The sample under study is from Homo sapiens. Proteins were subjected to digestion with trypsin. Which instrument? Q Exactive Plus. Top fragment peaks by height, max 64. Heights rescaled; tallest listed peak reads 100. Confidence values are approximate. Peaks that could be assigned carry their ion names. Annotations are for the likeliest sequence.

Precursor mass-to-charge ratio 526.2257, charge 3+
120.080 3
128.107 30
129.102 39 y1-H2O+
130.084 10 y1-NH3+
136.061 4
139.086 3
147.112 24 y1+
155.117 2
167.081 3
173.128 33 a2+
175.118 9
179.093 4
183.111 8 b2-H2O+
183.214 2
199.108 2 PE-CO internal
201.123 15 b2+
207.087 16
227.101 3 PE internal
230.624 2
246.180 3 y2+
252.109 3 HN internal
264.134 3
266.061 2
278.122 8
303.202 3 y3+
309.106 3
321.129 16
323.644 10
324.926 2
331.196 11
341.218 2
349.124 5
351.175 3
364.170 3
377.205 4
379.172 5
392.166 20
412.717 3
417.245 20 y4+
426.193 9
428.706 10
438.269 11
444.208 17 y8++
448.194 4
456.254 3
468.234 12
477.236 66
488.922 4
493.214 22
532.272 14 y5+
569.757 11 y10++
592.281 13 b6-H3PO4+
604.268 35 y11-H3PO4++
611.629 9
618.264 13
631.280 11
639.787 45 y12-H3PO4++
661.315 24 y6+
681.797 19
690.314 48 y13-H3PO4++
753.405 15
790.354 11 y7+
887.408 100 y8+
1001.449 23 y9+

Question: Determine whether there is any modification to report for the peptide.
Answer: Yes, modified as follows: phosphorylation on S4.

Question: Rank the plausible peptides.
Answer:
* VTAS(+79.97)HNPEEDNGVK	almost certain, 99%

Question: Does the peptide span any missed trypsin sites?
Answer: No.